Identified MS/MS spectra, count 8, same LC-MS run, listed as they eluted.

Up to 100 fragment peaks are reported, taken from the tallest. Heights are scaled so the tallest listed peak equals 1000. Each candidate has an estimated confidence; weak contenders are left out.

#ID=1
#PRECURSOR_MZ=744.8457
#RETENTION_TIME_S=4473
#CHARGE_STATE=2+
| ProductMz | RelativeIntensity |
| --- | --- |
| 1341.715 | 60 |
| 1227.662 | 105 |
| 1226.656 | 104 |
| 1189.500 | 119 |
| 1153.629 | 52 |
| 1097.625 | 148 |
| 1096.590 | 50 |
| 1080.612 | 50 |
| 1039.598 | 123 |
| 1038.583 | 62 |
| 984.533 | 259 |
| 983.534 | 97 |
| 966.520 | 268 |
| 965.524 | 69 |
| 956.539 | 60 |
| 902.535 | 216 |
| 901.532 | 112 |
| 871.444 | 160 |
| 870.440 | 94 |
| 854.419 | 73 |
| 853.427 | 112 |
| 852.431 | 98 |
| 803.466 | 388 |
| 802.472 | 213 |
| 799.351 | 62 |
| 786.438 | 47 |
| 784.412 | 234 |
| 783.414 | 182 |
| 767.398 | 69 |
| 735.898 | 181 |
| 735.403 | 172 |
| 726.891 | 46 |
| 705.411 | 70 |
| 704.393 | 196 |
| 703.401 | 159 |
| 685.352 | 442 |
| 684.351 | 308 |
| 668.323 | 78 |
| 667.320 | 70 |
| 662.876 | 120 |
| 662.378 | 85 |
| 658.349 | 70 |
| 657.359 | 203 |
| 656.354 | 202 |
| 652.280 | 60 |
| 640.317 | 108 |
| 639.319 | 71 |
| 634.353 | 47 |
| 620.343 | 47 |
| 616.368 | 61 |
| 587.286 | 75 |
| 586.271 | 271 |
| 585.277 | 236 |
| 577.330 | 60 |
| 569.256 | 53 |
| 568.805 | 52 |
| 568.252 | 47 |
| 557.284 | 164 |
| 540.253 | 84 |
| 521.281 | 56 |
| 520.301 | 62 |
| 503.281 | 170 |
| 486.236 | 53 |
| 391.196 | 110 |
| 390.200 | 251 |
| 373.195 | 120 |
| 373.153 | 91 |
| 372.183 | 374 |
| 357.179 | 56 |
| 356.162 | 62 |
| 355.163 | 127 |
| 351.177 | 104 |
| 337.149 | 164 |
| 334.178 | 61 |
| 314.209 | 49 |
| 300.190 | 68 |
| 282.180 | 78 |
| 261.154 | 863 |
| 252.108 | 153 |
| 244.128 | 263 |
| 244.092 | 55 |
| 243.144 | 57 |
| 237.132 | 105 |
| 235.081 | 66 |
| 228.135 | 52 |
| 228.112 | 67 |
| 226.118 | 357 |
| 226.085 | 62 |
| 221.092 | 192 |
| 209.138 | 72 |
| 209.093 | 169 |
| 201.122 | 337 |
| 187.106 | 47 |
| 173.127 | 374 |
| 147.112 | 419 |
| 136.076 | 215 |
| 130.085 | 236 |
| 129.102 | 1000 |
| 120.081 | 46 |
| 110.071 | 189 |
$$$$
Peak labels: 147.112 (y1 +K), 799.351 (y6), 1189.500 (y10), 201.122 (b2 +SL), 300.190 (b3 +V), 129.102 (y1-H2O), 130.085 (y1-NH3), 244.128 (y2-H2O), 282.180 (b3-H2O), 557.284 (b6-H2O), 173.127 (a2), 120.081 (imm F)
Top hit: SLVSSTDFFQDDK (prob. 90%)

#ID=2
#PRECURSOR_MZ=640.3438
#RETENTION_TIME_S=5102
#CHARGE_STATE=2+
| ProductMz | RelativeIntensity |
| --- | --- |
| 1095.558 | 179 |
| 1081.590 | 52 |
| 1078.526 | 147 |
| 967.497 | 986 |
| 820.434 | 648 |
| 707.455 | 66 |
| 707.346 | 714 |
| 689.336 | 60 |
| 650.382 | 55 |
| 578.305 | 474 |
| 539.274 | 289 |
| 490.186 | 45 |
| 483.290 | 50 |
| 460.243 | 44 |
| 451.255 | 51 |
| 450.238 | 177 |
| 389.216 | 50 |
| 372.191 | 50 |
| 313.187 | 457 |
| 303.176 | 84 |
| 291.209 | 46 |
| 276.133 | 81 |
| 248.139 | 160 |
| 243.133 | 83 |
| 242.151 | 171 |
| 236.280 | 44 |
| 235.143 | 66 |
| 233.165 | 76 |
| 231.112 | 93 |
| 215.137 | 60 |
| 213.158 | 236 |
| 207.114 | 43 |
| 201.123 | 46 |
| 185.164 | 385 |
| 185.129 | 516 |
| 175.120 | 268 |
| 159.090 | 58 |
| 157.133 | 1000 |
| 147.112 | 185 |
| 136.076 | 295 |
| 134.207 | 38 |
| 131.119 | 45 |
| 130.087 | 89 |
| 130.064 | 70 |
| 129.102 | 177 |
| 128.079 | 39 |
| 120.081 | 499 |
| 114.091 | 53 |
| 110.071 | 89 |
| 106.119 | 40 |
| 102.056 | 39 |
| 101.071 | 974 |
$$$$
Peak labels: 175.120 (y1 +R), 303.176 (y2 +Q), 450.238 (y3 +F), 578.305 (y4 +Q), 707.346 (y5 +E), 820.434 (y6 +L), 967.497 (y7 +F), 1095.558 (y8 +Q), 185.129 (b2 +AL), 313.187 (b3 +Q), 689.336 (y5-H2O), 1078.526 (y8-NH3), 539.274 (y8-H2O^2), 157.133 (a2), 215.137 (LE-CO internal), 242.151 (LQ internal), 243.133 (LE internal), 248.139 (QF-CO internal), 276.133 (QF internal), 389.216 (LQF internal), 101.071 (imm Q), 102.056 (imm E), 120.081 (imm F)
Top hit: ALQFLEQFQR (prob. 99%)

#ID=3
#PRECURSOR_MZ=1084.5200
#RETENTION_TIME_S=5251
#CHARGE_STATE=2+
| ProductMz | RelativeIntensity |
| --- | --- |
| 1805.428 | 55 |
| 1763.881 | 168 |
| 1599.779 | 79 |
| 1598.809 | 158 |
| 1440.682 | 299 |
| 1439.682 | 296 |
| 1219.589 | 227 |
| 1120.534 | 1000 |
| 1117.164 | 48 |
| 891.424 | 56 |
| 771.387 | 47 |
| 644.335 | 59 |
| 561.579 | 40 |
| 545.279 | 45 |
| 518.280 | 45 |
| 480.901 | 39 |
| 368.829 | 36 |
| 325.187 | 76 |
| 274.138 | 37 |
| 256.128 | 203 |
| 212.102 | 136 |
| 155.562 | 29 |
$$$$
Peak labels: 1120.534 (y10), 1219.589 (y11 +V), 1439.682 (y13 +GY), 1763.881 (y16 +PNI), 274.138 (b3 +SSV), 256.128 (b3-H2O), 212.102 (PN internal), 325.187 (PNI internal), 644.335 (PNIGYV internal), 1440.682 (y13 13C)
Top hit: SSVMPNIGYVPGLTNNEYGR (prob. 90%)

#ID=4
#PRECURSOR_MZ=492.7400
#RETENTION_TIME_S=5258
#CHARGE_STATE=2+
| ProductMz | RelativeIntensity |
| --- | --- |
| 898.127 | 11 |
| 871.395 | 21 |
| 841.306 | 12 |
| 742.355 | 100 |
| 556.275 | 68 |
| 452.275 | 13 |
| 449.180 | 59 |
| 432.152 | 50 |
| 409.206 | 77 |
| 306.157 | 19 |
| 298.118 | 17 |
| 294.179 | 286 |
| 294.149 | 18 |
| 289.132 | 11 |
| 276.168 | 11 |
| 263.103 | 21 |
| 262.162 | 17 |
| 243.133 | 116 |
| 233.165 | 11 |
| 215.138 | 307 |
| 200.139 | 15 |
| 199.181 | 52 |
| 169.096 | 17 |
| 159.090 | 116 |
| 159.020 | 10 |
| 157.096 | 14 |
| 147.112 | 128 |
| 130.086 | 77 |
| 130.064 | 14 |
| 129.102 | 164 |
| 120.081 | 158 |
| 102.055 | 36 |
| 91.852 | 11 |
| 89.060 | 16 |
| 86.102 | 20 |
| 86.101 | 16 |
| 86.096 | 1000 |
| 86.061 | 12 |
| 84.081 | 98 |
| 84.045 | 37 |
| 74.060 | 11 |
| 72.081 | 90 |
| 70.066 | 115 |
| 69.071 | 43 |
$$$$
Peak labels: 147.112 (y1 +K), 294.179 (y2 +F), 409.206 (y3 +D), 556.275 (y4 +F), 742.355 (y5 +W), 871.395 (y6 +E), 243.133 (b2 +IE), 129.102 (y1-H2O), 130.086 (y1-NH3), 276.168 (y2-H2O), 215.138 (a2), 263.103 (FD internal), 449.180 (WFD internal), 84.045 (imm E-H2O), 84.081 (imm K-NH3), 86.096 (imm L/I), 102.055 (imm E), 120.081 (imm F), 159.090 (imm W)
Top hit: IEWFDFK (prob. 90%)

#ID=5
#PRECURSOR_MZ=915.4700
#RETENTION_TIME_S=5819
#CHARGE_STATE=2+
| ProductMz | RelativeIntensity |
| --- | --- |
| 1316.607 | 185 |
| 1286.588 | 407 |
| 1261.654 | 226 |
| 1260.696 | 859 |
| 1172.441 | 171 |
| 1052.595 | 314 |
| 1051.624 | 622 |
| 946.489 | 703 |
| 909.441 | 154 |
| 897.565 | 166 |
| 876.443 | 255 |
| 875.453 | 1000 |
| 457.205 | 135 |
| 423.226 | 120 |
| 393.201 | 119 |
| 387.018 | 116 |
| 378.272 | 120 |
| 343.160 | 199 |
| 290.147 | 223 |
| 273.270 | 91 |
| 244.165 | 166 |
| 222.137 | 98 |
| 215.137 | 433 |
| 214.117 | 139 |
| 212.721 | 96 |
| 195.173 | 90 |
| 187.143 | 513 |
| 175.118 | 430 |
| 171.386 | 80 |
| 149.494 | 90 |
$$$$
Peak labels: 175.118 (y1 +R), 290.147 (y2 +D), 875.453 (y7), 946.489 (y8 +A), 214.117 (b2 +VN), 343.160 (b3 +E), 457.205 (b4 +N)
Top hit: VNENISNLAPFLIDDR (prob. 90%)

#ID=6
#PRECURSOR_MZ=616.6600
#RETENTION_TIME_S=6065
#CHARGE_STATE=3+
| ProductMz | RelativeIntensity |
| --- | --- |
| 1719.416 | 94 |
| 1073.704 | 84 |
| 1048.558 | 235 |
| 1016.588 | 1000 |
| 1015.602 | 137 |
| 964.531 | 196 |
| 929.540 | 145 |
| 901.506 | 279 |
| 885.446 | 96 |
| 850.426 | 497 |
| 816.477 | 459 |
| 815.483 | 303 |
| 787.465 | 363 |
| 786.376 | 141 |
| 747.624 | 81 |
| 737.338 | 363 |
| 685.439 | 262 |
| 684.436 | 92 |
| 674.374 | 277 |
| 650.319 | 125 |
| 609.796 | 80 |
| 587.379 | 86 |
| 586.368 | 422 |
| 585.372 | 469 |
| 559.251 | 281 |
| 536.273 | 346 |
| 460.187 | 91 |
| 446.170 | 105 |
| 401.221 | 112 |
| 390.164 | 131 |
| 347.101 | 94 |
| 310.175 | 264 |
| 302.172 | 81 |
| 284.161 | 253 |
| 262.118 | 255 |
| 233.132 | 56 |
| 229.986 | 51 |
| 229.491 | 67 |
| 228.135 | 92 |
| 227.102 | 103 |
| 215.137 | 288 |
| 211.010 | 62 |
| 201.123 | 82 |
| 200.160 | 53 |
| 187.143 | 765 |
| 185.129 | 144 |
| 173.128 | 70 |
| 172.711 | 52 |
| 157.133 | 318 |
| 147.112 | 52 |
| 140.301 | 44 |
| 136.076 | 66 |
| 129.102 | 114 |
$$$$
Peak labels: 147.112 (y1 +K), 310.175 (y2 +Y), 536.273 (y4 +PE), 650.319 (y5 +N), 737.338 (y6 +S), 850.426 (y7 +L), 460.187 (b4), 559.251 (b5 +V), 786.376 (b7 +LN), 885.446 (b8 +V), 129.102 (y1-H2O), 347.101 (C(cam)DA internal), 390.164 (PEY internal), 446.170 (C(cam)DAV internal), 136.076 (imm Y)
Top hit: IC(cam)DAVLNVLLSNPEYK (prob. 90%)

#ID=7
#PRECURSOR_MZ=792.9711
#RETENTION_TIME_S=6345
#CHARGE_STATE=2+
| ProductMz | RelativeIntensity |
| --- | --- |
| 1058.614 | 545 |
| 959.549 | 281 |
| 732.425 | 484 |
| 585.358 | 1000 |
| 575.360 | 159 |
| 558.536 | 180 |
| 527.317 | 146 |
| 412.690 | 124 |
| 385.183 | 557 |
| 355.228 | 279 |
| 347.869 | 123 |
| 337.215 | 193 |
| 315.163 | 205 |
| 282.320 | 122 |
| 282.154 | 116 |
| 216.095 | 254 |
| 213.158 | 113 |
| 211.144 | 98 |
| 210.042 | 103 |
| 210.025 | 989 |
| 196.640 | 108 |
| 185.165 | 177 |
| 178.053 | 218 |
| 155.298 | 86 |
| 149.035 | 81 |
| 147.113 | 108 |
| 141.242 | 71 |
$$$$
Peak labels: 147.113 (y1 +K), 585.358 (y5), 732.425 (y6 +F), 959.549 (y8 +NI), 1058.614 (y9 +V), 213.158 (b2 +VL), 527.317 (b5 +TNV), 185.165 (a2), 211.144 (PL internal), 216.095 (TN internal), 315.163 (TNV internal)
Top hit: VLTNVVNIFPLVEK (prob. 90%)

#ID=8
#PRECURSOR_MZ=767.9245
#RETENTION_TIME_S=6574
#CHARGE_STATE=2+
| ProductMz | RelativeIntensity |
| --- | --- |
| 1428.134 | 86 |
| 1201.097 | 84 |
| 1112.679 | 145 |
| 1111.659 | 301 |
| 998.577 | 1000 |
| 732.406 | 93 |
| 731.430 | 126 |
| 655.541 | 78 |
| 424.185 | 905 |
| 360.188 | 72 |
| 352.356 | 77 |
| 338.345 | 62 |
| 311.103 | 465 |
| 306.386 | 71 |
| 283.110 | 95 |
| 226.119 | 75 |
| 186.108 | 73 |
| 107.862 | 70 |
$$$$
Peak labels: 731.430 (y6), 998.577 (y9 +PGI), 1111.659 (y10 +L), 311.103 (b2 +M(ox)Y), 424.185 (b3 +I), 360.188 (b3-CH4SO), 283.110 (a2), 226.119 (PQ internal)
Top hit: M(ox)YILPGIPQLFAR (prob. 90%)

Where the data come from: In terms of species, the sample is from Saccharomyces cerevisiae. Sample details: strain: S288c (ATCC 204508); material: tryptic digest of whole cells with spiked-in protein digests; spike-in mixture: sample 1. Peptides were generated by digestion with trypsin. How were the spectra acquired? On Q Exactive, using HCD.